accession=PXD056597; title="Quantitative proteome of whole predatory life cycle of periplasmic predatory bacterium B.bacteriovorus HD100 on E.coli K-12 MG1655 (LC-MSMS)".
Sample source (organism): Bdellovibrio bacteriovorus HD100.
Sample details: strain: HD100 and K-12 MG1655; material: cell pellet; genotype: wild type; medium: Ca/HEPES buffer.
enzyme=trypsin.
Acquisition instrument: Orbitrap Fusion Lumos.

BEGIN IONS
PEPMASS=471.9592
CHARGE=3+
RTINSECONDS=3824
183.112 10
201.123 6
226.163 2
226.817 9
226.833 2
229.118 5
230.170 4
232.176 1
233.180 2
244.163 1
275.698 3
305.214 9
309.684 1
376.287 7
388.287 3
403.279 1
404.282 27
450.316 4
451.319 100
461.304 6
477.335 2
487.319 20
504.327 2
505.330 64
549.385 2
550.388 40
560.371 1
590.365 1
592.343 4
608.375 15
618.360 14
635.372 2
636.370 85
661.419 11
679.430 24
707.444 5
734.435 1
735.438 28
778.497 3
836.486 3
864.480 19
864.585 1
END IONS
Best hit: (tmtpro)-VTMVEVK(tmtpro)
Reliability: confident
Modifications: a TMTpro tag on the N-terminus and a TMTpro tag on K7
Chemical formula: C51[13C]14H114N10[15N]4O17S
Monoisotopic mass: 1412.8558 Da
Error: -0.0 ppm
Matched intensity: 89%
Bond coverage: 6 of 6
Source protein: Band 7 protein (Bd2304, Q6MKS9)
Taxon: Bdellovibrio bacteriovorus
Precursor neutral mass: 1412.856 Da
Assignments:
* 451.319 = y1+
* 226.163 = y1++
* 550.388 = y2+
* 275.698 = y2++
* 679.430 = y3+
* 778.497 = y4+
* 404.282 = b1+
* 505.330 = b2+
* 636.370 = b3+
* 735.438 = b4+
* 864.480 = b5+
* 661.419 = y3-H2O+
* 487.319 = b2-H2O+
* 618.360 = b3-H2O+
* 376.287 = a1+
* 477.335 = a2+
* 608.375 = a3+
* 707.444 = a4+
* 836.486 = a5+
* 201.123 = internal VE-CO
* 229.118 = internal VE
* 305.214 = intact tag